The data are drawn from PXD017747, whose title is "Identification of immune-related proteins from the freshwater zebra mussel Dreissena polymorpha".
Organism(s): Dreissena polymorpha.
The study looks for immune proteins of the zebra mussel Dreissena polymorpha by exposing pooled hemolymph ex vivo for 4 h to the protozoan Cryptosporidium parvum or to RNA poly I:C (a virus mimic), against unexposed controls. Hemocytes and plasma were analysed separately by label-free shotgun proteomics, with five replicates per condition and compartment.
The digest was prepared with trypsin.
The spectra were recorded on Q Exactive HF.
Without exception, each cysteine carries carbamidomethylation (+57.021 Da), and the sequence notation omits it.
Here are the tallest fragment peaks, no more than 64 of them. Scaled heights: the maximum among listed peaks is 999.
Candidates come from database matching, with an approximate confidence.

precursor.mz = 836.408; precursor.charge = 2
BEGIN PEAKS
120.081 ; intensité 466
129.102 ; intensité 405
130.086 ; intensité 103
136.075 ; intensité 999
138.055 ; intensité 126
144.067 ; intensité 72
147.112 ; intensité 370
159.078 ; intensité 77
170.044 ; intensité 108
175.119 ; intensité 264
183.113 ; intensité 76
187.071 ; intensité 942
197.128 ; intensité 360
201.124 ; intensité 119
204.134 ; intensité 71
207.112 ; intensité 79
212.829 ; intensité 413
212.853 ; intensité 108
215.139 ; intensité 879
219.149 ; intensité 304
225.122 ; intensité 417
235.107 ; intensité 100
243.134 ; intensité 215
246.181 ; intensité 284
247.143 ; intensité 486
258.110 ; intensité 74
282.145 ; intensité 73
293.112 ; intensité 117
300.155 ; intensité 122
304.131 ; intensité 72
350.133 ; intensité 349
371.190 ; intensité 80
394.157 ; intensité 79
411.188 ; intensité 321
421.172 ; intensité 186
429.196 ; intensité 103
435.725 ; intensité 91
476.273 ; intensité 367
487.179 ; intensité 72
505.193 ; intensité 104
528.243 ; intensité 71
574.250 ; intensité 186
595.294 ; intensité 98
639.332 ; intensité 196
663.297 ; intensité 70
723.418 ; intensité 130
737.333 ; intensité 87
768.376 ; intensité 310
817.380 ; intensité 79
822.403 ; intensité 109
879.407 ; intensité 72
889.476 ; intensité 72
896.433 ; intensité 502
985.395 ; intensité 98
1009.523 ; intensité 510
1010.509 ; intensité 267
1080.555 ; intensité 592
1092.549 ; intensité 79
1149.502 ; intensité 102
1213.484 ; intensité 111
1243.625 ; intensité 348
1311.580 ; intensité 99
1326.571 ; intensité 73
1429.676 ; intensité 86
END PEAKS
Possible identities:
1. ELGEYALQEYTEVK: confident
Modified residues: none | Monoisotopic mass: 1670.8039 Da | Explained intensity: 66% | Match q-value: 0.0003 | Source protein: Omega-crystallin (DPMN_137936, A0A9D4G6D6) | Location: 468-481 | Measured neutral mass: 1670.801 Da
Labelled peaks: 129.102 y1-H2O | 130.086 y1-NH3 | 136.075 immonium Y | 147.112 y1 | 159.078 int GE-CO | 187.071 int GE | 207.112 int YA-CO | 215.139 a2 | 225.122 b2-H2O | 235.107 int YA | 243.134 b2 | 246.181 y2 | 258.110 int QE | 282.145 b3-H2O | 293.112 int EY | 300.155 b3 | 350.133 int GEY | 371.190 int LQE | 411.188 b4-H2O | 421.172 int QEY | 429.196 b4 | 476.273 y4 | 574.250 b5-H2O | 639.332 y5 | 663.297 b6 | 768.376 y6 | 879.407 y7-NH3 | 896.433 y7 | 1009.523 y8 | 1080.555 y9 | 1243.625 y10 | 1429.676 y12